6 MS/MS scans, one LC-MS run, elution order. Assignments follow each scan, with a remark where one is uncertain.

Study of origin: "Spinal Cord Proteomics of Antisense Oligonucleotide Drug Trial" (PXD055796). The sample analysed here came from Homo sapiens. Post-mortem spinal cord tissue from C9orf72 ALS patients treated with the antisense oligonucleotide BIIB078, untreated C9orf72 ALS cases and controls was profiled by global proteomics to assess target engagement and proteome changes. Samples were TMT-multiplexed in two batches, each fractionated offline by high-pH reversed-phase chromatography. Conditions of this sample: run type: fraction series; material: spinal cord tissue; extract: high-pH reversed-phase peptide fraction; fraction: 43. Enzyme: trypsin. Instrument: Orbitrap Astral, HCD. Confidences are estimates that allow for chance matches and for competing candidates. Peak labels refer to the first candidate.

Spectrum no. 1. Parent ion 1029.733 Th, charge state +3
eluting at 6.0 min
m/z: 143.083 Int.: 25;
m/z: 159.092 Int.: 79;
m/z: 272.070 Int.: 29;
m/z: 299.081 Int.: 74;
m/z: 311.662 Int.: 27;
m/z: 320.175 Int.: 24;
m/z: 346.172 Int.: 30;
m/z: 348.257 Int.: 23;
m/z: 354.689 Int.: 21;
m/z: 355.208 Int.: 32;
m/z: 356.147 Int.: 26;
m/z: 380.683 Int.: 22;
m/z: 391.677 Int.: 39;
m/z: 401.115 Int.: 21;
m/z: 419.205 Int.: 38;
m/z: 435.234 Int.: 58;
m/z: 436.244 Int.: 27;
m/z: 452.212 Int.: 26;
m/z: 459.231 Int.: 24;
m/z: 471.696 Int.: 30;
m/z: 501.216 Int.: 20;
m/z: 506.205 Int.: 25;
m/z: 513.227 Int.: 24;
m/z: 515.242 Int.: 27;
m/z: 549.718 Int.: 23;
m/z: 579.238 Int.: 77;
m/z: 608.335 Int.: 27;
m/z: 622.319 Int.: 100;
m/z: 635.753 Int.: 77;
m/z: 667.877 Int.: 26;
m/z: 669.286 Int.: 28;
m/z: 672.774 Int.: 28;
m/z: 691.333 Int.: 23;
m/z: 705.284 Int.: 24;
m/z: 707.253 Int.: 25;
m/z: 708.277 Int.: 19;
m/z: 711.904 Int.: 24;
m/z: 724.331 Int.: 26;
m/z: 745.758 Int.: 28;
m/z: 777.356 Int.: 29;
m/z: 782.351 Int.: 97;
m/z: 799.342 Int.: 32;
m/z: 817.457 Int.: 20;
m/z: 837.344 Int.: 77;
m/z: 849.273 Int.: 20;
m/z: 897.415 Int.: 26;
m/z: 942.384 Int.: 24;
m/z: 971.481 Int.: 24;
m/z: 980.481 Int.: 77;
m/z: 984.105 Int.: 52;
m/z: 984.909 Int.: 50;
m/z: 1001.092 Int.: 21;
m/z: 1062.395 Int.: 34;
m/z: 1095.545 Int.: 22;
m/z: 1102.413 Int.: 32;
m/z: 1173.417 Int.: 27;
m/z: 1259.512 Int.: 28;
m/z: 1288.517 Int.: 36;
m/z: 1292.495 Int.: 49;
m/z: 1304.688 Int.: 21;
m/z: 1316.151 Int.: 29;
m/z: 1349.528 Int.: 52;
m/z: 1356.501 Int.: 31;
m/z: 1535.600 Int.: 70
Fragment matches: 622.32 b3 | 782.35 b4 | 159.09 immonium W | 579.24 y4 | 1535.60 y12-CH4SO | 1292.50 y10-CH4SO | 419.21 y3 | 1288.52 b8 | 1062.40 y8-CH4SO | 1102.41 b6 | 355.21 y3-CH4SO | 1356.50 y10 | 515.24 y4-CH4SO | 707.25 y11++ | 942.38 b5 | 708.28 y5
Call: (tmtpro)-MDAC(cam)C(cam)C(cam)SVGAAWGTEEC(cam)EEC(cam)PM(ox)R picked at isotope +1
Reliability: 0.75
Runners-up: (tmtpro)-MDAC(cam)C(cam)C(cam)SVGAAWGTEEC(cam)EEC(cam)P(ox)MR picked at isotope +1 (0.10)

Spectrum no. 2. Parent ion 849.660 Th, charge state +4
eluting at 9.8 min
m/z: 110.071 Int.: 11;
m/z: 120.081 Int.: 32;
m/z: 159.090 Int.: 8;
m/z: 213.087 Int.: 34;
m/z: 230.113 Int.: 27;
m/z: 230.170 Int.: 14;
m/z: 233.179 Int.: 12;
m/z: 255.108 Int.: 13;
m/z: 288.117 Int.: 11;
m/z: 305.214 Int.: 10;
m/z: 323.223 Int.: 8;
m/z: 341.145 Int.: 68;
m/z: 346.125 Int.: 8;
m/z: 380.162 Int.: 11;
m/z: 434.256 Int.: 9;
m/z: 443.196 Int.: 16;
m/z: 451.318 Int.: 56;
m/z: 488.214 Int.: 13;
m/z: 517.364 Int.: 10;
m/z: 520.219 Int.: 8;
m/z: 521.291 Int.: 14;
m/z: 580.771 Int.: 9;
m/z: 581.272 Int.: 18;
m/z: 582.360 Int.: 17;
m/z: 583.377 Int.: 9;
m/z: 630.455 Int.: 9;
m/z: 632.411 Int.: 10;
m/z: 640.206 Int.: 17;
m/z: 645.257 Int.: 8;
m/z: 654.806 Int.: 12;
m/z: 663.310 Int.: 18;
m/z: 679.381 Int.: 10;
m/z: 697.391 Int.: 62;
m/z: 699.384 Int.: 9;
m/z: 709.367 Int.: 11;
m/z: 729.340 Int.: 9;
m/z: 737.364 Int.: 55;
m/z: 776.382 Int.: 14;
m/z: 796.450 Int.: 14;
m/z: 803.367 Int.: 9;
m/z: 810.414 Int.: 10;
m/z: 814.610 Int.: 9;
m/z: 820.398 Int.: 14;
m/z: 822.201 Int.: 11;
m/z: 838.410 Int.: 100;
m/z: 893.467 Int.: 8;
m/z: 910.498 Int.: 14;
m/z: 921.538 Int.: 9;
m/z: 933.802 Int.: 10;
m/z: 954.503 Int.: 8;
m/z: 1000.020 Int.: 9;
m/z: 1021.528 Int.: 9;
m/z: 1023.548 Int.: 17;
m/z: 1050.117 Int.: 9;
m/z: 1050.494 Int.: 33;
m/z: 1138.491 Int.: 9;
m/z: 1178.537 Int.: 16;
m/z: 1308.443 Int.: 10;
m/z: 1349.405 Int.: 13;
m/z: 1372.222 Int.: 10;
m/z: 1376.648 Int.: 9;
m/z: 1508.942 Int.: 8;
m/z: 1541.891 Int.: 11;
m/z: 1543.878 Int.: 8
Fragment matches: 838.41 b5 | 341.15 int. PDQ | 697.39 y3 | 451.32 y1 | 737.36 b4 | 213.09 int. PD | 1050.49 b7 | 120.08 immonium F | 582.36 y2 | 1178.54 b8 | 521.29 b2 | 796.45 y4 | 910.50 y5 | 820.40 b5-H2O | 488.21 int. PDQF | 709.37 a4 | 380.16 int. FMT | 288.12 int. TAD | 305.21 intact tag | 679.38 y3-H2O | 810.41 a5 | 1021.53 y6-NH3 | 434.26 b1 | 893.47 y5-NH3 | 346.13 int. DET
Call: (tmtpro)-ESSETPDQFMTADETRN(deam)LQNVDMK(tmtpro)
Reliability: 0.75
Runners-up: (tmtpro)-ESSETPDQFMTADETRNLQ(deam)NVDMK(tmtpro) (0.10); (tmtpro)-ESSETPDQFMTADETRNLQNVDMK(tmtpro) picked at isotope +1 (0.05)

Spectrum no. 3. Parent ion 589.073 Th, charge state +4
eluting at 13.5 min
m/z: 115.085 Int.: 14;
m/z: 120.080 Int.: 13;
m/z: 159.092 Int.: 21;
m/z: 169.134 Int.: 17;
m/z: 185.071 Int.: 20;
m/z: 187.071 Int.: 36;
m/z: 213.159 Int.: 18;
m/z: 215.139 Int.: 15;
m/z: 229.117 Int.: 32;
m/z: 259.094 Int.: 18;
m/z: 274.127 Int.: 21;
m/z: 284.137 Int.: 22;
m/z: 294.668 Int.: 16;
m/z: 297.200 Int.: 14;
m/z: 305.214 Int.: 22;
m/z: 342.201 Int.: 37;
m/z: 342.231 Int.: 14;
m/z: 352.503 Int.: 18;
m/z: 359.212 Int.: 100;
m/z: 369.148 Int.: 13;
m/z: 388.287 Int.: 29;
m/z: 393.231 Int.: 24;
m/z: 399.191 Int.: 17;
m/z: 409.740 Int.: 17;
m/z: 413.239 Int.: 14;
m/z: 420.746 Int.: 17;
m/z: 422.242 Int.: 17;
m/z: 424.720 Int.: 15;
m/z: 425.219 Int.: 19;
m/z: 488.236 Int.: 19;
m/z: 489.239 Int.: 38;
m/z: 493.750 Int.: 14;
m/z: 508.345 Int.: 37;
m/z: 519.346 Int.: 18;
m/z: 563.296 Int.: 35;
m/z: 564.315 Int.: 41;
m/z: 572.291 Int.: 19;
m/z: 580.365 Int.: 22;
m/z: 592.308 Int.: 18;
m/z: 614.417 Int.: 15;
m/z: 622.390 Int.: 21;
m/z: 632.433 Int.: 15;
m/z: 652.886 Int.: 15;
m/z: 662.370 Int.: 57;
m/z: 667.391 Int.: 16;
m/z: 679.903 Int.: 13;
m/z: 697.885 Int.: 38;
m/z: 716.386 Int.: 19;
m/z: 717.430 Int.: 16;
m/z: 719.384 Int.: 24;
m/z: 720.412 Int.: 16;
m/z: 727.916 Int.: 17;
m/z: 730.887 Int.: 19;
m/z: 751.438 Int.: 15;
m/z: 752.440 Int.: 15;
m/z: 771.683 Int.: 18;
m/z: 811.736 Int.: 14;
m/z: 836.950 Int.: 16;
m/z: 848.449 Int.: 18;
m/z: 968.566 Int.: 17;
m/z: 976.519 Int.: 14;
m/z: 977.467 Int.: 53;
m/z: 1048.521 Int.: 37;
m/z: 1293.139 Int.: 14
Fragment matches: 662.37 b3 | 977.47 b6 | 1048.52 b7 | 508.35 y2 | 342.20 int. IVE | 563.30 b2 | 719.38 b4 | 305.21 intact tag | 622.39 y3 | 836.95 y13-H2O++ | 752.44 y4 isotope | 751.44 y4 | 652.89 y9++ | 413.24 int. EAIV | 679.90 y10-NH3++
Call: (tmtpro)-EEVGEEAIVELVENGK(tmtpro) picked at isotope +1
Reliability: 0.99

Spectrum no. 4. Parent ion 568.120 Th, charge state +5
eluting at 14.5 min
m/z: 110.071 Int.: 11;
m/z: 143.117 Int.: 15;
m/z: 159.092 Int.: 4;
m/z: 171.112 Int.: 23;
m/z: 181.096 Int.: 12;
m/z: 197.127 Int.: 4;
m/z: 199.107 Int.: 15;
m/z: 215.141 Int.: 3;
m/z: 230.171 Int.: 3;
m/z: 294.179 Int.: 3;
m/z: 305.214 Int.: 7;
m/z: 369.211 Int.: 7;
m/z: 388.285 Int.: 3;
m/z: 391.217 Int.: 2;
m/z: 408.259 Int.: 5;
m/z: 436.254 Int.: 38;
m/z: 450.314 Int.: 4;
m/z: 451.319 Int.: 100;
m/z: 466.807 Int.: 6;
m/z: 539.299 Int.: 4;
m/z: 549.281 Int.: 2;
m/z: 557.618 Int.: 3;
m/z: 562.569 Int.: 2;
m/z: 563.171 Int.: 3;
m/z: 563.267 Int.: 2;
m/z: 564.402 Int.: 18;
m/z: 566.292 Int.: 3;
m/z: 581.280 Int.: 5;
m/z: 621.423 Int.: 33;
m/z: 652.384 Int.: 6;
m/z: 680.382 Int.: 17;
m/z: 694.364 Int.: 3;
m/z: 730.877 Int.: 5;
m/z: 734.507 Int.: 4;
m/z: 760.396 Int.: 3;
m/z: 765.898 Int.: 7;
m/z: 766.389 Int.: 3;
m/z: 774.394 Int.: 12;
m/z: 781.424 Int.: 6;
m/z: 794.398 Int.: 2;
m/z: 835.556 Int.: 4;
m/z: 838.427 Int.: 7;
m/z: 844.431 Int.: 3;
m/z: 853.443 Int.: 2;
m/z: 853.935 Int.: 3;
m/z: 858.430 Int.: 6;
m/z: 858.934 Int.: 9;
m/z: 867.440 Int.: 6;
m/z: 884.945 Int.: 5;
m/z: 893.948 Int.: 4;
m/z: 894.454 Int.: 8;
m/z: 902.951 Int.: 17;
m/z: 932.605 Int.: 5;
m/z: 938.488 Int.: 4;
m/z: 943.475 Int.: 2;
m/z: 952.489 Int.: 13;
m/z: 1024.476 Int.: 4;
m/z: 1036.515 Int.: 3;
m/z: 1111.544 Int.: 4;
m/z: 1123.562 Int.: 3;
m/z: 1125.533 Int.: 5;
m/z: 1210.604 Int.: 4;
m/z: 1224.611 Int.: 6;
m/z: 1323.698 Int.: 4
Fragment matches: 451.32 y1 | 436.25 b1 | 621.42 y3 | 171.11 int. AV | 564.40 y2 | 680.38 b3 | 902.95 b13++ | 143.12 int. AV-CO | 199.11 int. PT | 952.49 b14++ | 181.10 int. PT-H2O | 774.39 b11++ | 110.07 immonium H | 858.93 b12-H2O++ isotope | 894.45 b13-H2O++ isotope | 369.21 int. AVPT | 305.21 intact tag | 466.81 y6++ | 867.44 b12++ | 781.42 b4 | 858.43 b12-H2O++ | 652.38 a3 | 932.61 y6 | 730.88 b10++ | 408.26 a1 | 1323.70 b9 | 1210.60 b8 | 1111.54 b7 | 197.13 int. VP | 159.09 immonium W | 893.95 b13-H2O++ | 539.30 a2 | 835.56 y5 | 734.51 y4 | 215.14 int. IT | 549.28 b2-H2O | 943.48 b14-H2O++
Call: (tmtpro)-MMITSQDVLHSWAVPTLGLK(tmtpro) picked at isotope +1
Reliability: 0.99

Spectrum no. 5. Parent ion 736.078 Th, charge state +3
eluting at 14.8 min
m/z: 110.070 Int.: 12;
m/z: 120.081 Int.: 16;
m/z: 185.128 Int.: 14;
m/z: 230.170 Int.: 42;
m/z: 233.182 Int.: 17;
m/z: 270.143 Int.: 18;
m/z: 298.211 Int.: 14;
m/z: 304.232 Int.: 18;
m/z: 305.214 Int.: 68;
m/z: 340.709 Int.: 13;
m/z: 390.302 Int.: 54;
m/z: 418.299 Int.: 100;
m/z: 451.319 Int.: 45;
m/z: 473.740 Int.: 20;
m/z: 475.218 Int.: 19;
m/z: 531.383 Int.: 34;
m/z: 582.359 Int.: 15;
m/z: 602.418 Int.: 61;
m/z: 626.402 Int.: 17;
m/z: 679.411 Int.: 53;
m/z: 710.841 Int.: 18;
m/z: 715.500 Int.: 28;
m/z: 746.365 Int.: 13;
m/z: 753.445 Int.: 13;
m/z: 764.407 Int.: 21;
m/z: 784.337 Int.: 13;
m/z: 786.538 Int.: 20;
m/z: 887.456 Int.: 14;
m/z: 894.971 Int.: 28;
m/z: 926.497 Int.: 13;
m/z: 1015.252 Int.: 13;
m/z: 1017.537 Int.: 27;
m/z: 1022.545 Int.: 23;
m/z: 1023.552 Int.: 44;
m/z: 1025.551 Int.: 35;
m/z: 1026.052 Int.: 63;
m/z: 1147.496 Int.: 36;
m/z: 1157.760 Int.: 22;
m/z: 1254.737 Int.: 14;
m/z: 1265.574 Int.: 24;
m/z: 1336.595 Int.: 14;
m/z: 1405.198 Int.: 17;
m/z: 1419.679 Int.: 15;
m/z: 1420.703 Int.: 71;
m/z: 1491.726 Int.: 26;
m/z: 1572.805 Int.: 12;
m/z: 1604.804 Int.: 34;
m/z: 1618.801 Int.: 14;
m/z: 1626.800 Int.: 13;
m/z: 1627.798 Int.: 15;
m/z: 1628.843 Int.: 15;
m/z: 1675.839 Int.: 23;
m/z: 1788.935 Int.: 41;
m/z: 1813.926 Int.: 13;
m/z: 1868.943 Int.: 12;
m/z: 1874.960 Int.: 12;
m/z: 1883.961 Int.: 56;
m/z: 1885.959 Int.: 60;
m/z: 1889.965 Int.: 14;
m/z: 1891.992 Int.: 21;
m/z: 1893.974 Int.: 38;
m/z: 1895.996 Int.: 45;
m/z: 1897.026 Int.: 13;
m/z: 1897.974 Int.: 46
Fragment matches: 418.30 b1 | 1420.70 y9 | 305.21 intact tag | 602.42 b3 | 390.30 a1 | 679.41 y3 | 451.32 y1 | 1788.94 y13 | 531.38 b2 | 1604.80 y11 | 715.50 b4 | 894.97 y13++ | 1491.73 y10 | 1675.84 y12 | 786.54 b5 | 710.84 y9++ | 270.14 int. APT | 120.08 immonium F | 582.36 y2 | 298.21 int. LAL | 746.37 y10++
Call: (tmtpro)-ILALAPTFEMNPMK(tmtpro) with a sodium ion in place of a proton (+21.982 Da) (unlocalised)
Reliability: 0.90

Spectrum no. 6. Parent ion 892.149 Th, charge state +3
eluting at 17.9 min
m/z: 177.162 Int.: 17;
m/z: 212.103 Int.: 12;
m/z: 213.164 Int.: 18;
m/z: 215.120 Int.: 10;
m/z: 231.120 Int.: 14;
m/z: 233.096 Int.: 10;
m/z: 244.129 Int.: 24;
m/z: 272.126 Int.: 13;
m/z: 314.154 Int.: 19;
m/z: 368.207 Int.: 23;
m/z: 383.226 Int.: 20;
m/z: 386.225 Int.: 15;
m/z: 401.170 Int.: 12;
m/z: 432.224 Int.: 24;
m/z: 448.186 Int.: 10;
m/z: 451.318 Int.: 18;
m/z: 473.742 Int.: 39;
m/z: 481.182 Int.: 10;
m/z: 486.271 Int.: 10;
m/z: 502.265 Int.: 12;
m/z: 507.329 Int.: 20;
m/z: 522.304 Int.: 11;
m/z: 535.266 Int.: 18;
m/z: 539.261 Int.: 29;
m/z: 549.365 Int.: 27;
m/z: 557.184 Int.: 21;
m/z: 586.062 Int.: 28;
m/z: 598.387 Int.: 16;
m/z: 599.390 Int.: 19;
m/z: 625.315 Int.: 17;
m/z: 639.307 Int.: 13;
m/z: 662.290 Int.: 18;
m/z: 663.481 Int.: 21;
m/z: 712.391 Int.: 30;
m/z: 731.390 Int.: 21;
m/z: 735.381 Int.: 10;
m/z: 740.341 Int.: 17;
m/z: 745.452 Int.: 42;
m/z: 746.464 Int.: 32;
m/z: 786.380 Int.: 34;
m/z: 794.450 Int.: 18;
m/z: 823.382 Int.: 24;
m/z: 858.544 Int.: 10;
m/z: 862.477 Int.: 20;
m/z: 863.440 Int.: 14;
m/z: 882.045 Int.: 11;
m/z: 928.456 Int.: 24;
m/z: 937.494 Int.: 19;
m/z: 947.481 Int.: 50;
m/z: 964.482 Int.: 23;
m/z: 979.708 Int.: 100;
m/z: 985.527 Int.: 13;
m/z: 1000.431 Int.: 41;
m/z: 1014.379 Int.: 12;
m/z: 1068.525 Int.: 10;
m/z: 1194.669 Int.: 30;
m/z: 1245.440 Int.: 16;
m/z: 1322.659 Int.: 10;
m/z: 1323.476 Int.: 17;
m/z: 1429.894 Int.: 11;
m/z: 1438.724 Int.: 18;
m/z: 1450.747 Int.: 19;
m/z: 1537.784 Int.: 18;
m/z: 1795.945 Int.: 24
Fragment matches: 745.45 y3 | 964.48 b6 | 599.39 y2 isotope | 1438.72 b10 | 451.32 y1 | 1537.78 b11 | 598.39 y2 | 863.44 b5 | 858.54 y4 | 735.38 b4
Call: (tmtpro)-DLDSQTMMVLVNYIFFK(tmtpro) picked at isotope +2
Reliability: 0.98